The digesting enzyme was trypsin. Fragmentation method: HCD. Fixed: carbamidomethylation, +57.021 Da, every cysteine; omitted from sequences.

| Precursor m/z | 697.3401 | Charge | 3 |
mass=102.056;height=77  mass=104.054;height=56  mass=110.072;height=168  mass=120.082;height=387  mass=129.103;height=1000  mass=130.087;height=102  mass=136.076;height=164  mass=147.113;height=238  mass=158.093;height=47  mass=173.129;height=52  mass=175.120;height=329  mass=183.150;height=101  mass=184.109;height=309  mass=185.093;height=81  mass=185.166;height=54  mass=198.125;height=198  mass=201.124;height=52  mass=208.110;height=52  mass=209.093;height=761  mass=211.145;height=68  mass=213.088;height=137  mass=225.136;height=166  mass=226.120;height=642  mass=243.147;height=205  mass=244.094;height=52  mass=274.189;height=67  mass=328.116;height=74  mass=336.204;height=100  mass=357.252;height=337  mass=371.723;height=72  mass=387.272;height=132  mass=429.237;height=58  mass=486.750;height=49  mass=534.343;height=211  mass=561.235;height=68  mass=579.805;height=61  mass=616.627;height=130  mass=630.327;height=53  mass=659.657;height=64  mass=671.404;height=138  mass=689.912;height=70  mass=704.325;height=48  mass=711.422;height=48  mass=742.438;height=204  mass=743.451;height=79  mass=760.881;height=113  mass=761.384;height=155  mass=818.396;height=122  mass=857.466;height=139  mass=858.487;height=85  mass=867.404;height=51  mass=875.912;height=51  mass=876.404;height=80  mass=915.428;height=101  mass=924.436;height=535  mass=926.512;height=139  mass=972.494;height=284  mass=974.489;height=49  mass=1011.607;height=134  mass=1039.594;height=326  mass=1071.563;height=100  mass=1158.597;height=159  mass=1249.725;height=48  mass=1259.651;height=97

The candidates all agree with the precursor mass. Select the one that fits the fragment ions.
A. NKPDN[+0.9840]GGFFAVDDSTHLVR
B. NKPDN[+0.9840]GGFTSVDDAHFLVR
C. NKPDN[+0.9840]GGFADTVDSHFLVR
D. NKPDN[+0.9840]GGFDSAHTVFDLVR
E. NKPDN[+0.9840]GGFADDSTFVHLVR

B, peptide NKPDN[+0.9840]GGFTSVDDAHFLVR.

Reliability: 0.99
Peak assignments: y1 = 175.120; y2 = 274.189; y3 = 387.272; y4 = 534.343; y5 = 671.404; y5^2 = 336.204; y6 = 742.438; y6^2 = 371.723; y7 = 857.466; y7^2 = 429.237; y8 = 972.494; y8^2 = 486.750; y9 = 1071.563; y10 = 1158.597; y10^2 = 579.805; y11 = 1259.651; y11^2 = 630.327; y14^2 = 760.881; y15^2 = 818.396; y16^2 = 875.912; y17^2 = 924.436; y17^3 = 616.627; b2 = 243.147; y1-NH3 = 158.093; y16-NH3^2 = 867.404; y17-H2O^2 = 915.428; b2-H2O = 225.136; b2-NH3 = 226.120; internal-PD-CO = 185.093; internal-PD = 213.088; internal-PDN[+0.9840] = 328.116; immonium H = 110.072; immonium F = 120.082; y14^2 M+1 = 761.384